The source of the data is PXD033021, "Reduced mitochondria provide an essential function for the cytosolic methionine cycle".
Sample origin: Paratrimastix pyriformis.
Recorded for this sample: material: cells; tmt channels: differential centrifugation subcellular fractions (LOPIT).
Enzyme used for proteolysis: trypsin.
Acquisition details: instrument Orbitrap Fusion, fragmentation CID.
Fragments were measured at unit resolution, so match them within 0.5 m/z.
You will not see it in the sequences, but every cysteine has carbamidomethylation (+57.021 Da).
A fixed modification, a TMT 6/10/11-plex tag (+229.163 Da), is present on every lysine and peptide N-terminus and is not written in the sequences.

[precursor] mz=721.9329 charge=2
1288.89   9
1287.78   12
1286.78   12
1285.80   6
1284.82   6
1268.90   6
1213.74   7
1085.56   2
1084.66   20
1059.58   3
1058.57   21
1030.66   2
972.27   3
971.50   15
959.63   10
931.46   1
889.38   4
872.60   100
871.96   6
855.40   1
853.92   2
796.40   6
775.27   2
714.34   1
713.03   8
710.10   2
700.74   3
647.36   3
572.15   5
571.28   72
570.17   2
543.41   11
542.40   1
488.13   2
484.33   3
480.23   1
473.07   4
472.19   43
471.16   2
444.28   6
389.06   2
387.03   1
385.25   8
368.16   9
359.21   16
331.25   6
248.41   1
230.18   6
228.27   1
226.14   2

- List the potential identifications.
  ELVPQYVPLR
Conf.: 0.99

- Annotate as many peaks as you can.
  872.60 y7; 571.28 b3; 472.19 b2; 1058.57 b7; 1084.66 y9; 359.21 b1; 971.50 y8; 543.41 a3; 959.63 b6; 368.16 y3-NH3; 713.03 prec-H2O 2+; 385.25 y3; 796.40 b5; 331.25 a1; 1268.90 b9; 444.28 a2; 572.15 b3 13C; 473.07 b2 13C; 484.33 y4; 1059.58 b7 13C; 647.36 y5; 775.27 y6; 1030.66 a7; 1085.56 y9 13C